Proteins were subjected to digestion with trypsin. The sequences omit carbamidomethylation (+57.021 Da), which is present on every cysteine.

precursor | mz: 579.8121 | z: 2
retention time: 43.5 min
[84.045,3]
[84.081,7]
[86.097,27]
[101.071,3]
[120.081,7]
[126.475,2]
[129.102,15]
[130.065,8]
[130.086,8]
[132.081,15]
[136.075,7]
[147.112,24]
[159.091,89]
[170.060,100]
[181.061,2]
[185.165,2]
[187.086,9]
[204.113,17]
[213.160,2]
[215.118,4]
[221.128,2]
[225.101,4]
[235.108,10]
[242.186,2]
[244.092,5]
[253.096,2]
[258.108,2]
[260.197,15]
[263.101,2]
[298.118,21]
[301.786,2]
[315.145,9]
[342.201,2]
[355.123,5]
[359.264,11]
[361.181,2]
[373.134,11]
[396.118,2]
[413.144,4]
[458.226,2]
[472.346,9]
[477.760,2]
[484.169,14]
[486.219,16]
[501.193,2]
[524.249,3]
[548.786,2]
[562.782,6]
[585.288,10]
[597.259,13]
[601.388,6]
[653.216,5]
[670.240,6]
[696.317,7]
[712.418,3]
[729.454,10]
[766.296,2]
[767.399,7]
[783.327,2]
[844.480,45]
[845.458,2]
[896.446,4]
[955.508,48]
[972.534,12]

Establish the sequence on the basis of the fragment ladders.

The neutral mass of the precursor (m/z 579.8121, 2+) is 1157.610 Da.

y ladder from the C-terminus, baseline water + proton = 19.018:
y1 147.112: +128.094 = K
y2 260.197: +113.085 = L/I
y3 359.264: +99.067 = V
y4 472.346: +113.082 = L/I
y5 601.388: +129.042 = E
y6 729.454: +128.066 = Q
y7 844.480: +115.026 = D
y8 972.534: +128.054 = Q
From the last y ion to the intact peptide (MH+): 186.08 = W

The peptide assignment is WQDQELVIK, for which the calculated mass is 1157.608 Da. The ladders do not distinguish L from I.

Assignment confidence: 99%
Peak labels:
y1+ 147.112
y2+ 260.197
y3+ 359.264
y4+ 472.346
y5+ 601.388
y6+ 729.454
y7+ 844.480
y8+ 972.534
b2+ 315.145
y1-H2O+ 129.102
y1-NH3+ 130.086
y2-H2O+ 242.186
y6-NH3+ 712.418
y8-NH3+ 955.508
y8-H2O++ 477.760
b2-NH3+ 298.118
b3-NH3+ 413.144
b5-NH3+ 670.240
b6-NH3+ 783.327
LV-CO internal 185.165
LV internal 213.160
QD internal 244.092
QE internal 258.108
ELV internal 342.201
DQE-H2O internal 355.123
DQE internal 373.134
DQEL internal 486.219
QDQE internal 501.193
imm E-H2O 84.045
imm K-NH3 84.081
imm L/I 86.097
imm Q 101.071
imm W 159.091